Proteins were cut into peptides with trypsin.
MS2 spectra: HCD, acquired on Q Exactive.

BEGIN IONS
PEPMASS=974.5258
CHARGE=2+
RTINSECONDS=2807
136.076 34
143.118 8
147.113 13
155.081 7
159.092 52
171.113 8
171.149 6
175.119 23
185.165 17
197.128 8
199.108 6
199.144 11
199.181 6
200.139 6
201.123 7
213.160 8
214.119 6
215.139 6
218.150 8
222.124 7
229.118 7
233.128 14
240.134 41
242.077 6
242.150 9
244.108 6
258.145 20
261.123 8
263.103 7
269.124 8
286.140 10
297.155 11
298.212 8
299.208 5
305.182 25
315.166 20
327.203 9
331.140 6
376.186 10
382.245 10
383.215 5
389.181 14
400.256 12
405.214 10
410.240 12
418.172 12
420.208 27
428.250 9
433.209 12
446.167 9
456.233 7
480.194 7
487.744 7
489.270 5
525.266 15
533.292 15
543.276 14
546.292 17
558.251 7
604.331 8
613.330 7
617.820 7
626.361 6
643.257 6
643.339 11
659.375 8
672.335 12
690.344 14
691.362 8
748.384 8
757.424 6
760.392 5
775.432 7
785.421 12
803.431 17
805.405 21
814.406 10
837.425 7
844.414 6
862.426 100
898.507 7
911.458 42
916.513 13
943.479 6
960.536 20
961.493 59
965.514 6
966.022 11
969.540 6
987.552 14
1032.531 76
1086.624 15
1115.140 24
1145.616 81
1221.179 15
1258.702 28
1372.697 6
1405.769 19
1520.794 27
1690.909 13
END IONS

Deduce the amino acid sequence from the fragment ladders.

The precursor m/z of 974.5258 at charge 2+ translates to a neutral mass of 1947.037 Da.

y series, read from the C-terminus, beginning at water plus a proton (19.018):
y1 147.113: +128.095 = K
y2 218.150: +71.037 = A
y3 305.182: +87.032 = S
y4 420.208: +115.026 = D
y5 533.292: +113.084 = L/I
y6 604.331: +71.039 = A
y7 691.362: +87.031 = S
y8 748.384: +57.022 = G
y9 805.405: +57.021 = G
y10 862.426: +57.021 = G
y11 961.493: +99.067 = V
y12 1032.531: +71.038 = A
y13 1145.616: +113.085 = L/I
y14 1258.702: +113.086 = L/I
y15 1405.769: +147.067 = F
y16 1520.794: +115.025 = D
y18 1690.909: +170.115 = possibly A + V, or G + L/I
Delta (MH+ - last y): 257.14 = possibly A + W, or E + K, or R + T

b series, reading in from the N-terminus, initial value a proton (1.007):
b2 258.145: +257.138 = possibly E + K, or R + T
b3 315.166: +57.021 = G
b4 428.250: +113.084 = L/I
b5 543.276: +115.026 = D
b6 690.344: +147.068 = F
b7 803.431: +113.087 = L/I
b8 916.513: +113.082 = L/I
b9 987.552: +71.039 = A
b10 1086.624: +99.072 = V

Result: (257.138 Da)GLDFLLAVGGGSALDSAK, incomplete where a mass is shown. Leu and Ile weigh the same, so both are written L.

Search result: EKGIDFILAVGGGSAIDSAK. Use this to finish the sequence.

257.138: EK, 257.138 by calculation
Its calculated mass is 1947.031 Da, and the precursor gives 1947.037.

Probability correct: 0.99
Annotation: [(862.43, "y10"), (1145.62, "y13"), (1032.53, "y12"), (961.49, "y11"), (240.13, "b2-H2O"), (1258.70, "y14"), (420.21, "y4"), (1520.79, "y16"), (305.18, "y3"), (805.41, "y9"), (315.17, "b3"), (258.15, "b2"), (1405.77, "y15"), (803.43, "b7"), (1086.62, "b10"), (525.27, "b5-H2O"), (533.29, "y5"), (543.28, "b5"), (690.34, "b6"), (987.55, "b9"), (147.11, "y1"), (916.51, "b8"), (1690.91, "y18"), (410.24, "b4-H2O"), (672.34, "b6-H2O"), (433.21, "internal GIDF"), (400.26, "a4"), (785.42, "b7-H2O"), (966.02, "p-H2O++ isotope"), (297.16, "b3-H2O"), (286.14, "internal GID"), (376.19, "internal IDF"), (428.25, "b4"), (218.15, "y2"), (298.21, "internal ILA"), (171.11, "internal GI"), (143.12, "internal GI-CO"), (748.38, "y8"), (604.33, "y6"), (691.36, "y7"), (201.12, "y2-NH3"), (898.51, "b8-H2O"), (229.12, "internal ID"), (263.10, "internal DF"), (775.43, "a7"), (969.54, "b9-H2O"), (844.41, "y10-H2O"), (214.12, "internal VGG"), (200.14, "y2-H2O"), (943.48, "y11-H2O"), (965.51, "p-H2O++"), (299.21, "internal KGI"), (489.27, "internal IDFI")]